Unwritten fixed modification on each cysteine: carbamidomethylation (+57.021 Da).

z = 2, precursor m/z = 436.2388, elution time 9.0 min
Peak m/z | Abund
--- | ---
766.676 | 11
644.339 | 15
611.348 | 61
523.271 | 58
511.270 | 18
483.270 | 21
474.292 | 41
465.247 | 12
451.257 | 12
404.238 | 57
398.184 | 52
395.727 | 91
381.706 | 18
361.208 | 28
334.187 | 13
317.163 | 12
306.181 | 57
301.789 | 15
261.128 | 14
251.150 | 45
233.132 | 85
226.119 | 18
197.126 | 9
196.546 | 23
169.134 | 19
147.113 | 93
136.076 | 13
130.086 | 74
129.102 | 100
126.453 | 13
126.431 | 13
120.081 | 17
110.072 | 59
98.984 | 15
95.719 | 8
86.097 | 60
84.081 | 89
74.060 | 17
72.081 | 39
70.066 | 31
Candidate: M(ox)LHIVDK (prob. 99%)
Explained intensity: 70%; Cleavages seen: 4 of 6; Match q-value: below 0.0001; Protein's organism: Sordaria macrospora; Order not fixed by the main ion series: M1-L2, V5-D6
Ions assigned: y1+ = 147.113, y3+ = 361.208, y4+ = 474.292, y5+ = 611.348, y5++ = 306.181, b2+ = 261.128, b3+ = 398.184, b4+ = 511.270, y1-H2O+ = 129.102, y1-NH3+ = 130.086, b2-CH4SO+ = 197.126, b3-CH4SO+ = 334.187, a2+ = 233.132, parent-CH4SO++ = 404.238, internal LH = 251.150, internal HIVD = 465.247, Imm-V = 72.081, Imm-K-NH3 = 84.081, Imm-L/I = 86.097, Imm-H = 110.072

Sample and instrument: This one is from Sordaria macrospora. Proteins were subjected to digestion with trypsin.